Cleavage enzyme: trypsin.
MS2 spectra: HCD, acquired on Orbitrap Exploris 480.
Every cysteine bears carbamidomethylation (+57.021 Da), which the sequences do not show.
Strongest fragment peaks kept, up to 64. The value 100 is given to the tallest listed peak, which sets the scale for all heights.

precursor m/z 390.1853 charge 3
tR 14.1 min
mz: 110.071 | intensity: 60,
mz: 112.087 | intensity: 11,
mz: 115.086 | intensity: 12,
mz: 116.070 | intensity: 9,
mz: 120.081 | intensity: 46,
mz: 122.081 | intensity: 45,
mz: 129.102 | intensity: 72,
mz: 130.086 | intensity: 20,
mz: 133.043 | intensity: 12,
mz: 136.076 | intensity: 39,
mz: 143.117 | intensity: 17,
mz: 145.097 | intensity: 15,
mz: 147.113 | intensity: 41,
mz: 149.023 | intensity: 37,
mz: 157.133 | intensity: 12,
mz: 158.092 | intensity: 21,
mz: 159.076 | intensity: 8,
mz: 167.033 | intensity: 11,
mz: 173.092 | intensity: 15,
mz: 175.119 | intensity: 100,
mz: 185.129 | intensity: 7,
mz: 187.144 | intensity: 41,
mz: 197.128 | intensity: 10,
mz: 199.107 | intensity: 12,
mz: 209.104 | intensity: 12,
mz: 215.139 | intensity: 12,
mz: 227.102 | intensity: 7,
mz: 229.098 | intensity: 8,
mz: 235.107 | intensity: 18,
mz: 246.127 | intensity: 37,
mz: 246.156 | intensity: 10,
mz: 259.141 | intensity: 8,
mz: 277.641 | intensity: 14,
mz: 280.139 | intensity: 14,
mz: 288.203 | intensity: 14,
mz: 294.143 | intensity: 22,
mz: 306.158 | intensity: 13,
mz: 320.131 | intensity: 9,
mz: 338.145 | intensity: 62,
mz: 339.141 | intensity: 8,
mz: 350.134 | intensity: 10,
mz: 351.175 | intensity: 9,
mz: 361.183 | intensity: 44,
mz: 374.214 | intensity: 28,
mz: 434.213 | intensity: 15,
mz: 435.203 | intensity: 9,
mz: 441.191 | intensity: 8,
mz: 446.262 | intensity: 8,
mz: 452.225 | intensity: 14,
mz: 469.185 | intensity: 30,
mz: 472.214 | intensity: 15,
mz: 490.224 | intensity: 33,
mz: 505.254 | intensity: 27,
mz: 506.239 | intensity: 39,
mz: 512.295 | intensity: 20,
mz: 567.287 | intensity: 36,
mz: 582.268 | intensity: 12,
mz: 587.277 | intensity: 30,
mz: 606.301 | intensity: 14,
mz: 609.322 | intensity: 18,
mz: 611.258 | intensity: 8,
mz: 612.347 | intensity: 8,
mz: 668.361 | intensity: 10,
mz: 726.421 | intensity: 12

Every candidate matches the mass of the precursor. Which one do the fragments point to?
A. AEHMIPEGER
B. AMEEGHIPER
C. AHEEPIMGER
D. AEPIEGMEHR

AEHMIPEGER, labeled A. b and y ion matches: 8 for A, 1 for B, 4 for C and 1 for D.

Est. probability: 99%
Fragment assignments:
- 110.071: imm H
- 112.087: imm R-NH3
- 158.092: y1-NH3
- 173.092: a2
- 175.119: y1
- 294.143: y5(2+)
- 320.131: b3-H2O
- 338.145: b3
- 361.183: y3
- 441.191: a4
- 469.185: b4
- 472.214: y4-H2O
- 490.224: y4
- 582.268: b5
- 587.277: y5
Probable co-eluting peptide: AAHATITMQAR, 3+, precursor 390.87. Ions: y2 246.156, b3 280.139, b4 351.175, y3 374.214, b5 452.225, y4 505.254, y5 606.301